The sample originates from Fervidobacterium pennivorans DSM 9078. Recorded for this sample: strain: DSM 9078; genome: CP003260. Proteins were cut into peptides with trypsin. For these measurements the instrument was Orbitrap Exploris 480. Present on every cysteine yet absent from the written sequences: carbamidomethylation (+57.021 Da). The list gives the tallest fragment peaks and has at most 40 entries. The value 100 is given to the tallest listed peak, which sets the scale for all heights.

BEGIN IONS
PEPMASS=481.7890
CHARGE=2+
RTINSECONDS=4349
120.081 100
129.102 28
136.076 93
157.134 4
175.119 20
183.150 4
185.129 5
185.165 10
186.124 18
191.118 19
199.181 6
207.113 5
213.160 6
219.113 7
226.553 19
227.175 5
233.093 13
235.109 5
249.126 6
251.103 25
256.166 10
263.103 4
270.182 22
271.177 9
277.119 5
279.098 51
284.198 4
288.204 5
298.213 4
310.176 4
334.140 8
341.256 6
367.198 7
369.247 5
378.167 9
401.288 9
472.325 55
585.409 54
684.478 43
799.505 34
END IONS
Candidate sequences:
* YDVIAIIR: confident, 99%
Modified residues: none
Chemical formula: C45H75N11O12
Calculated mass: 961.5597 Da
Error: +3.9 ppm
Cleavages seen: 7 of 7
Species: Fervidobacterium pennivorans
Neutral mass: 961.563 Da
Order not fixed by the main ion series: none
Ions assigned:
- imm Y, 136.076
- IA-CO internal, 157.134
- y1, 175.119
- IA internal, 185.129
- VI-CO internal, 185.165
- II-CO internal, 199.181
- VI internal, 213.160
- II internal, 227.175
- a2, 251.103
- y2-NH3, 271.177
- b2, 279.098
- VIA internal, 284.198
- y2, 288.204
- IAI internal, 298.213
- b3, 378.167
- y3, 401.288
- y4, 472.325
- y5, 585.409
- y6, 684.478
- y7, 799.505